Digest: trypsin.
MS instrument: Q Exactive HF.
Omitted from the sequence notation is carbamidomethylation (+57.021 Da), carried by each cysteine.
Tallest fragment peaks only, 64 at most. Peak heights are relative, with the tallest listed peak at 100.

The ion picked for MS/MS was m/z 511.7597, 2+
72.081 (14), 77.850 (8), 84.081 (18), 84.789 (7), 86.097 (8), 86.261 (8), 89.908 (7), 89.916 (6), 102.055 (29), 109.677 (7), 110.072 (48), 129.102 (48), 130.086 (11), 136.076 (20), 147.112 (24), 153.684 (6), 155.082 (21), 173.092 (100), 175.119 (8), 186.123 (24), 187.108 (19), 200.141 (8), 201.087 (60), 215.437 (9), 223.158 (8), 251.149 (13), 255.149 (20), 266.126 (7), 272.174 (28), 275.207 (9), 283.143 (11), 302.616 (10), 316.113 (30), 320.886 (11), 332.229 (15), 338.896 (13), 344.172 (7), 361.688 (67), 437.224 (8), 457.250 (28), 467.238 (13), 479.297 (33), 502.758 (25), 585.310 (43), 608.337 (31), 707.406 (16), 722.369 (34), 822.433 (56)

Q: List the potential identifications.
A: AEDVEFGKK
Posterior probability: 99%

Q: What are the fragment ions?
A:
- 147.11: y1
- 275.21: y2
- 332.23: y3
- 479.30: y4
- 608.34: y5
- 707.41: y6
- 822.43: y7
- 201.09: b2
- 316.11: b3
- 129.10: y1-18
- 130.09: y1-17
- 467.24: y8-18^2+
- 173.09: a2
- 502.76: p-18^2+
- 186.12: GK internal
- 72.08: imm V
- 84.08: imm K-17
- 102.06: imm E

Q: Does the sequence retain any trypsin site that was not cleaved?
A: 1: after K8.